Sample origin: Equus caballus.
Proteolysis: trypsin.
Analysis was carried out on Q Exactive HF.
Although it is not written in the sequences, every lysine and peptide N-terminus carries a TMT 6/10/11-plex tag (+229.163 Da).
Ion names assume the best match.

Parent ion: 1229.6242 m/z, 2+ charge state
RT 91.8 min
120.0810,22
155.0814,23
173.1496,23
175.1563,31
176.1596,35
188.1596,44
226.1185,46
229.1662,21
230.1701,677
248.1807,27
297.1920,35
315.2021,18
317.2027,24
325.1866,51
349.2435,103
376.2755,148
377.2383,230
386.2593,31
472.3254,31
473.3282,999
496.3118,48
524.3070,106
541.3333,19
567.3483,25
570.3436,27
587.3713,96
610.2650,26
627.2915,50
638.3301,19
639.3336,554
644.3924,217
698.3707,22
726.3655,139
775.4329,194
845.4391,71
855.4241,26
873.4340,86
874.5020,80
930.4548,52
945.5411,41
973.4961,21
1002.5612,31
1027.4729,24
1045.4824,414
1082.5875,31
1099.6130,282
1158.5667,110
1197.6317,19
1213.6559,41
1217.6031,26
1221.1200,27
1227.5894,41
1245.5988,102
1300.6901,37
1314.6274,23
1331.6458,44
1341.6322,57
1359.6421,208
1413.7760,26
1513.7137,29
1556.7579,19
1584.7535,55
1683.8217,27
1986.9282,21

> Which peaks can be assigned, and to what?
473.3282 [y2] | 230.1701 [whole tag] | 639.3336 [b3] | 1045.4824 [b7] | 1099.6130 [y9] | 377.2383 [b1] | 644.3924 [y4] | 1359.6421 [b10] | 775.4329 [y5] | 376.2755 [y1] | 726.3655 [b4] | 1158.5667 [b8] | 524.3070 [b2] | 349.2435 [a1] | 1245.5988 [b9] | 587.3713 [y3] | 873.4340 [b5] | 874.5020 [y6] | 845.4391 [a5] | 1341.6322 [b10-H2O] | 1584.7535 [b13] | 930.4548 [b6] | 325.1866 [int. PGAV] | 496.3118 [a2] | 226.1185 [int. PGA] | 1331.6458 [a10] | 1213.6559 [y10] | 1227.5894 [b9-H2O] | 945.5411 [y7] | 1300.6901 [y11] | 1082.5875 [y9-NH3] | 1002.5612 [y8] | 1513.7137 [b12] | 1221.1200 [parent-NH3²⁺] | 1683.8217 [b14] | 570.3436 [y3-NH3] | 855.4241 [b5-H2O] | 1217.6031 [a9] | 1413.7760 [y12] | 1027.4729 [b7-H2O] | 155.0814 [int. PG] | 698.3707 [a4] | 120.0810 [imm F] | 1556.7579 [a13]

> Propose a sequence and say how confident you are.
{"FFDSFGDLSNPGAVMGNPK": "very strong"}

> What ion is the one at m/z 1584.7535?
Peak m/z 1584.7535 -> b13: the first 13 residues (FFDSFGDLSNPGA), charge 1+.

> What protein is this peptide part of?
Hemoglobin subunit beta (HBB, P02062), residues 41 to 59.

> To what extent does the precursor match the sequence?
Computed m/z 1229.6275, giving -2.7 ppm error.

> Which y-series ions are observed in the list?
y1, y2, y3, y4, y5, y6, y7, y8, y9, y10, y11 and y12.